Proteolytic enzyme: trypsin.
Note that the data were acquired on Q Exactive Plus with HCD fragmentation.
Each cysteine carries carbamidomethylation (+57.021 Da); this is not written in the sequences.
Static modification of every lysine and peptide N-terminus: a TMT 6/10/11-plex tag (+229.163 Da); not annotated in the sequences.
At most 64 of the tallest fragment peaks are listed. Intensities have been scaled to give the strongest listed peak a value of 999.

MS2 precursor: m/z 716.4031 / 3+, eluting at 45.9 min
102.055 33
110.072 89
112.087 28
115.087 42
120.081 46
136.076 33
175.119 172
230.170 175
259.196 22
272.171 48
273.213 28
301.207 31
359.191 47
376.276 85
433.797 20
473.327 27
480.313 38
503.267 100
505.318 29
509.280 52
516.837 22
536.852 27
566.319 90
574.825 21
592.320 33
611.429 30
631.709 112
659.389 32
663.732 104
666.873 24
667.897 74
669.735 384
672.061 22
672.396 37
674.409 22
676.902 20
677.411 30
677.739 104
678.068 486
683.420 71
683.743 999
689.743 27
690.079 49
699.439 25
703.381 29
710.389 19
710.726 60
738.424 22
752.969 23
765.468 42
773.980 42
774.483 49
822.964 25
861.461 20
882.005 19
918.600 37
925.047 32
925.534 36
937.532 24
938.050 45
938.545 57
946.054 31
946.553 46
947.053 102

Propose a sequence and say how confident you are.
- ASDSLSARPS(+79.97)VRPLLLR (prob. 0.99)

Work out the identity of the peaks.
175.119 is y1 | 611.429 is y5 | 433.797 is y7++ | 822.964 is y14++ | 301.207 is b1 | 503.267 is b3 | 703.381 is b5 | 509.280 is b8++ | 516.837 is y9-H3PO4++ | 773.980 is y14-H3PO4++ | 592.320 is b10-H3PO4++ | 938.050 is b16-H3PO4++ | 273.213 is a1 | 683.743 is parent-H3PO4+++ | 710.726 is parent-NH3+++ | 359.191 is int. SLSA | 112.087 is R-NH3 immonium | 230.170 is whole tag | 774.483 is y14-H3PO4++ iso1 | 938.545 is b16-H3PO4++ iso1